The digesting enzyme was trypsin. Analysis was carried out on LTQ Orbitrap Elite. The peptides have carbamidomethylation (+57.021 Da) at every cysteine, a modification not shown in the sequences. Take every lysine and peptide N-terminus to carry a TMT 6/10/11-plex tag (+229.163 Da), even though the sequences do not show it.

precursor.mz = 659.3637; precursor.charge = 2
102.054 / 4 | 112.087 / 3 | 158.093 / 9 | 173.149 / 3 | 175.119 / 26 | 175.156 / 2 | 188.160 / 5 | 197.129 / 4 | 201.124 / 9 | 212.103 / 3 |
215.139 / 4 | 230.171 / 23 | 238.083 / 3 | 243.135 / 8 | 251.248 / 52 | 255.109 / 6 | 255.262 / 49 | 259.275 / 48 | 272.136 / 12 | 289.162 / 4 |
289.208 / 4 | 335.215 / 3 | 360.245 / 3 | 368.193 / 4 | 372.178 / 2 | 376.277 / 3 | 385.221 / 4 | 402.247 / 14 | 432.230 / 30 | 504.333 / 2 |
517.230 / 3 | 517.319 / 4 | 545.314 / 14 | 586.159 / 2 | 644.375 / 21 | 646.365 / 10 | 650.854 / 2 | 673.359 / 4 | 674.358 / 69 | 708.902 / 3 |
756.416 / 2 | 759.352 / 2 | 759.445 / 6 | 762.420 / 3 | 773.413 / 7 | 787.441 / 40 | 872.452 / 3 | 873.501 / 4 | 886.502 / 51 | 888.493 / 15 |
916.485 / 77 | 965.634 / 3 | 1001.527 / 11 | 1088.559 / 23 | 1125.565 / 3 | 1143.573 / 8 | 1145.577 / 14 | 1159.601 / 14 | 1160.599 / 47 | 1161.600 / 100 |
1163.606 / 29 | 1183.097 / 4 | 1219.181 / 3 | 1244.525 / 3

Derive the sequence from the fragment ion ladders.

The 2+ precursor at m/z 659.3637 corresponds to a neutral mass of 1316.713 Da.

Stepping through the y ions from the C-terminus, beginning from water plus a proton (19.018):
y1 175.119: +156.101 = R
y2 289.162: +114.043 = N
y3 402.247: +113.085 = L/I
y5 644.375: +242.128 = possibly E + L/I
y6 773.413: +129.038 = E
y7 886.502: +113.089 = L/I
y8 1001.527: +115.025 = D
Remaining mass between the last y ion and MH+: 316.19 = S with the terminal +229.16

Take a proton (1.007) as the start and read the b series from the N-terminus:
b2 432.230: +431.223 = possibly A + M, or D + S, after taking off the terminal +229.16
b3 545.314: +113.084 = L/I
b4 674.358: +129.044 = E
b5 787.441: +113.083 = L/I
b6 916.485: +129.044 = E
The whole peptide (MH+ - H2O) lies 383.22 above the last b ion, matching an open gap

The spectrum is assigned to SDLELEINR, calculated mass 1316.714 Da. The ladders do not distinguish L from I.

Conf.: 0.99
Peaks accounted for: 102.054 (Imm-E), 112.087 (Imm-R-17), 158.093 (y1-17), 175.119 (y1), 215.139 (int(LE-28)), 230.171 (intact tag), 243.135 (int(LE)), 272.136 (y2-17), 289.162 (y2), 289.208 (a1), 372.178 (int(ELE)), 385.221 (y3-17), 402.247 (y3), 432.230 (b2), 517.319 (a3), 545.314 (b3), 644.375 (y5), 646.365 (a4), 650.854 (parent-17^2+), 674.358 (b4), 759.445 (a5), 773.413 (y6), 787.441 (b5), 886.502 (y7), 888.493 (a6), 916.485 (b6), 1001.527 (y8)